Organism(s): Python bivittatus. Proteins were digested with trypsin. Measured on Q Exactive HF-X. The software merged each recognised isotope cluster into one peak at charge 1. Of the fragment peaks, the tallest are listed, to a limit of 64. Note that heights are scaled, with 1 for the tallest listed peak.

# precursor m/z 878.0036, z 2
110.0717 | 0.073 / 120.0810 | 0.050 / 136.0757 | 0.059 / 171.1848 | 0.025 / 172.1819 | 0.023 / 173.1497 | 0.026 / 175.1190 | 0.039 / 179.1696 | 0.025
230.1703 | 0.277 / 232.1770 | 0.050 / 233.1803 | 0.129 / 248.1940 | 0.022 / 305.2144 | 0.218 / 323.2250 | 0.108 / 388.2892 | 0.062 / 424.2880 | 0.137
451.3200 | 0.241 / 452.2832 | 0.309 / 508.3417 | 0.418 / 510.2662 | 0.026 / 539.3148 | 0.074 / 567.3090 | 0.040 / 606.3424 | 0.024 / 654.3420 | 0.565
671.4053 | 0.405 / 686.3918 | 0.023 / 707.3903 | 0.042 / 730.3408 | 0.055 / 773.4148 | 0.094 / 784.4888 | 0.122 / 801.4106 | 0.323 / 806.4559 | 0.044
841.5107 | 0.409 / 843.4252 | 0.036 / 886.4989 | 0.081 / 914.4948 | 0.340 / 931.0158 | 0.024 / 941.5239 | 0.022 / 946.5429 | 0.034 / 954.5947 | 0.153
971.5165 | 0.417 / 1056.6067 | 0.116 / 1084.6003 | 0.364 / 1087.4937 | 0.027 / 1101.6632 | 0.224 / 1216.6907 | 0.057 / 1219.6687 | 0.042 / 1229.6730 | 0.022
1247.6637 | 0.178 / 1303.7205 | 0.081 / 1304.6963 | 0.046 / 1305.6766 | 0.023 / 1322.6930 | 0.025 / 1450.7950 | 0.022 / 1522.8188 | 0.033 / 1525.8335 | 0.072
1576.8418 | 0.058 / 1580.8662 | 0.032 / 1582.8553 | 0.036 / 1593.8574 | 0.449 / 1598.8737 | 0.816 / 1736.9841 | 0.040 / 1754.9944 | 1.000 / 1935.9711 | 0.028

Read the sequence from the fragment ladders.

Precursor: m/z 878.0036; charge: 2+; neutral mass: 1753.993 Da.

y series, C-terminal residue first, counted from water plus a proton (19.018):
y1 451.3200: +432.3022 = K(+304.21)
y2 508.3417: +57.0217 = G
y3 671.4053: +163.0636 = Y
y4 784.4888: +113.0835 = L/I
y5 841.5107: +57.0219 = G
y6 954.5947: +113.0840 = L/I
y7 1101.6632: +147.0685 = F
y8 1216.6907: +115.0275 = D
y9 1303.7205: +87.0298 = S
What is left from the last y ion to MH+: 451.28 = F with the terminal +304.21

b ions: N-terminus first, starting mass one proton (1.007):
b1 452.2832: +451.2759 = F with the terminal +304.21
b2 539.3148: +87.0316 = S
b3 654.3420: +115.0272 = D
b4 801.4106: +147.0686 = F
b5 914.4948: +113.0842 = L/I
b6 971.5165: +57.0217 = G
b7 1084.6003: +113.0838 = L/I
b8 1247.6637: +163.0634 = Y
b9 1304.6963: +57.0326 = G
Delta (MH+ - H2O - last b): 432.29 = K(+304.21)

[+304.2071]-FSDFLGLYGK[+304.2071] matches; calculated mass 1753.990 Da. Telling L from I takes more than these masses.

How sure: confident, 99%
What each peak is: 120.0810 [immonium F], 136.0757 [immonium Y], 305.2144 [whole tag], 424.2880 [a1], 451.3200 [y1], 452.2832 [b1], 508.3417 [y2], 539.3148 [b2], 654.3420 [b3], 671.4053 [y3], 773.4148 [a4], 784.4888 [y4], 801.4106 [b4], 841.5107 [y5], 886.4989 [a5], 914.4948 [b5], 954.5947 [y6], 971.5165 [b6], 1056.6067 [a7], 1084.6003 [b7], 1101.6632 [y7], 1216.6907 [y8], 1219.6687 [a8], 1247.6637 [b8], 1303.7205 [y9], 1304.6963 [b9], 1754.9944 [precursor]